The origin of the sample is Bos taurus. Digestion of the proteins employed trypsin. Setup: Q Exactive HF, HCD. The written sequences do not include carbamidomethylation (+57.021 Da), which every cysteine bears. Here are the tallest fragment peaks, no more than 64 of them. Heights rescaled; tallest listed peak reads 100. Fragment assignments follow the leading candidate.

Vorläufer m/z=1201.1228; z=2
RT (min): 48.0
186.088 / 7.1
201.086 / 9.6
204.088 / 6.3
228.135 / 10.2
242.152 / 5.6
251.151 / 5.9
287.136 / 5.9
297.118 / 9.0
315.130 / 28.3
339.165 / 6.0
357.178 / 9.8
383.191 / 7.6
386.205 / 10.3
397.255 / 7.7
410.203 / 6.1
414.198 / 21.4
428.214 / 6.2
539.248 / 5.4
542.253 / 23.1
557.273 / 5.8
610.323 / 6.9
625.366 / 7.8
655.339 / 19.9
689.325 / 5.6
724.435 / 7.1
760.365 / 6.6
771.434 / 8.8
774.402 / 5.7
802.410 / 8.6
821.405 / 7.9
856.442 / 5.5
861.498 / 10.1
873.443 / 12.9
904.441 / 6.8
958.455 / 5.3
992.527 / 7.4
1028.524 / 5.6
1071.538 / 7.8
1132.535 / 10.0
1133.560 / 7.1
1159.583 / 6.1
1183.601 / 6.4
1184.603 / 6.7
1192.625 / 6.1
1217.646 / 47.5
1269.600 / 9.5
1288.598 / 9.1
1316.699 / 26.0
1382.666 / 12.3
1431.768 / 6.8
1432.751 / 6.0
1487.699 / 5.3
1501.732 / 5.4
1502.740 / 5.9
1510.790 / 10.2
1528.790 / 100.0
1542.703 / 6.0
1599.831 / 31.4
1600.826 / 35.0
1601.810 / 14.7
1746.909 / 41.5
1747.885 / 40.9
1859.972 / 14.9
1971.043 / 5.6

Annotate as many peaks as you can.
397.255 (y3+ +HIK); 625.366 (y5+ +ID); 724.435 (y6+ +V); 861.498 (y7+ +H); 992.527 (y8+ +M); 1217.646 (y10+ +PQ); 1316.699 (y11+ +V); 1528.790 (y13+ +PD); 1599.831 (y14+ +A); 1746.909 (y15+ +F); 1859.972 (y16+ +I); 186.088 (b3+ +GGA); 315.130 (b4+ +E); 414.198 (b5+ +V); 542.253 (b6+ +Q); 655.339 (b7+ +I); 802.410 (b8+ +F); 873.443 (b9+ +A); 1184.603 (b12+ +PDV); 1071.538 (b20++); 1510.790 (y13-H2O+); 1971.043 (y17-NH3+); 297.118 (b4-H2O+); 287.136 (a4+); 386.205 (a5+); 1192.625 (prec-NH3++); 201.086 (int AE); 228.135 (int VQ); 242.152 (int QI); 251.151 (int HI); 339.165 (int EVQ-H2O); 357.178 (int EVQ); 383.191 (int APDV); 428.214 (int AEVQ); 1600.826 (y14+ isotope)

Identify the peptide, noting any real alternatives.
{"GGAEVQIFAPDVPQMHVIDHIK": "secure"}

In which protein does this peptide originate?
Glutamine amidotransferase class 1 domain containing 3 (GATD3, F6Q0E0), residues 251 to 272 (other genes whose proteins hold it: 1).

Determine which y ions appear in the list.
y3, y5, y6, y7, y8, y10, y11, y13, y14, y15 and y16.

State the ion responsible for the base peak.
m/z 1528.790 is due to y13+, that is, the last 13 residues (PDVPQMHVIDHIK), charge 1+.

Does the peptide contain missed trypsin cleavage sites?
Zero missed sites.